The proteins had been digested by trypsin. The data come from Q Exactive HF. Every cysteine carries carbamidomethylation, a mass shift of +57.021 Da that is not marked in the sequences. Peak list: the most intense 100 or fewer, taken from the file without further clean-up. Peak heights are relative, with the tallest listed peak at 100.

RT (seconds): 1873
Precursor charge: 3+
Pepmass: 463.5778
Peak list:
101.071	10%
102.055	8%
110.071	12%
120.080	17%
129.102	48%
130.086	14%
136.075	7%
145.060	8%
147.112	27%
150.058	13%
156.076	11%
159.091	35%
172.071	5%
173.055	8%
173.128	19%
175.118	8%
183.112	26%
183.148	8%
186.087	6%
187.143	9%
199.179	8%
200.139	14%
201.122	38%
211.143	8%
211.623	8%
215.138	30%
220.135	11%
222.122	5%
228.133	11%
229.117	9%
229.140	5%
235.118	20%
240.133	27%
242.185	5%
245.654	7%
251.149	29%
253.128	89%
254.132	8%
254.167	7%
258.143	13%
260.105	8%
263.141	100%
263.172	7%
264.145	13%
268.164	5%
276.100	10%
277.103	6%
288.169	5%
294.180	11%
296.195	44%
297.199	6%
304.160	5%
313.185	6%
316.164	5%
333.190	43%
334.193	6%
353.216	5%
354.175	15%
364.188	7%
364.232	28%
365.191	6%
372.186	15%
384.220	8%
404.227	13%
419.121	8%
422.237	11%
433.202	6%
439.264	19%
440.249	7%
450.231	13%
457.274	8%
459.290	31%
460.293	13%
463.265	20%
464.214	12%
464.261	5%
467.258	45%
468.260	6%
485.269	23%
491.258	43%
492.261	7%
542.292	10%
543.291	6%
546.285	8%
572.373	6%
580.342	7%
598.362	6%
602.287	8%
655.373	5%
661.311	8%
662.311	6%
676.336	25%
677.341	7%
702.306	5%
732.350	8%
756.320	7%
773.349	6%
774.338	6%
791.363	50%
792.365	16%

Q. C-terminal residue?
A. K, lysine.

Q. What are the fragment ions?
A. 147.112 -> y1 +K | 333.190 -> y2 +W | 404.227 -> y3 +A | 491.258 -> y4 +S | 676.336 -> y6 +GQ | 791.363 -> y7 +D | 258.143 -> b2 +EK | 372.186 -> b3 +N | 485.269 -> b4 +I | 129.102 -> y1-H2O | 130.086 -> y1-NH3 | 316.164 -> y2-NH3 | 602.287 -> y5-NH3 | 773.349 -> y7-H2O | 774.338 -> y7-NH3 | 240.133 -> b2-H2O | 354.175 -> b3-H2O | 467.258 -> b4-H2O | 580.342 -> b5-H2O | 102.055 -> a1 | 457.274 -> a4 | 101.071 -> Q immonium | 159.091 -> W immonium | 334.193 -> y2 13C | 468.260 -> b4-H2O 13C | 492.261 -> y4 13C | 677.341 -> y6 13C | 792.365 -> y7 13C

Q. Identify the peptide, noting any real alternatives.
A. EKNILDGQSAWK [firm]